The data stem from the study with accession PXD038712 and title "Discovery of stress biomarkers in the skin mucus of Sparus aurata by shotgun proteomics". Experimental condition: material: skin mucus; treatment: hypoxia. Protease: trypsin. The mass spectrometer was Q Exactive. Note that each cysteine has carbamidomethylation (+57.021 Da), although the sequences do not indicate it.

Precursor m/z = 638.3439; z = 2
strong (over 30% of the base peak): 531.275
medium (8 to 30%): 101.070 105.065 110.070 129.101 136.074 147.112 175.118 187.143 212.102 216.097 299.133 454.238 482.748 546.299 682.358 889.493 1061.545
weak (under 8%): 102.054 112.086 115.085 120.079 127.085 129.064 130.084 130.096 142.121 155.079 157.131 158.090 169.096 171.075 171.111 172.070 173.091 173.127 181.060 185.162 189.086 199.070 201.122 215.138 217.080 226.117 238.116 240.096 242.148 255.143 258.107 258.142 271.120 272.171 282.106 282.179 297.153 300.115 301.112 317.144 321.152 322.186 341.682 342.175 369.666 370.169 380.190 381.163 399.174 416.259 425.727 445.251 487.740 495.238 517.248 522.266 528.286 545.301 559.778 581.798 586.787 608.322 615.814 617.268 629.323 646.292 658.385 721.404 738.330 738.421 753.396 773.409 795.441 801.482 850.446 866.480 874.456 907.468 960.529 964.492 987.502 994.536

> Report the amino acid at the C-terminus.
Arginine, symbol R.

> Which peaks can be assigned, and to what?
y1 +R 175.12
y4 +AGL 416.26
y5 +E 545.30
y6 +H 682.36
y6++ 341.68
y7 +A 753.40
y8 +P 850.45
y8++ 425.73
y9 +G 907.47
y9++ 454.24
y10 +G 964.49
y10++ 482.75
y11 +P 1061.55
y11++ 531.28
y12++ +T 581.80
b2 +IT 215.14
y1-NH3 158.09
y11-H2O++ 522.27
a2 187.14
AG-CO internal 101.07
PG-CO internal 127.09
AG internal 129.06
PG internal 155.08
PA internal 169.10
GL internal 171.11
PGG internal 212.10
GPA internal 226.12
EAG-H2O internal 240.10
AGL internal 242.15
EAG internal 258.11
PGGPA internal 380.19
PGGPAH internal 517.25
imm. E 102.05
imm. H 110.07
imm. R-NH3 112.09

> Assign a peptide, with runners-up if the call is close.
  ITPGGPAHEAGLR [confident]
Probably co-isolated: MRDVDLTATPR, charge 2, m/z 637.83; its peaks: y2 272.17, b5 617.27, y6 658.39, y7 773.41, y9 987.50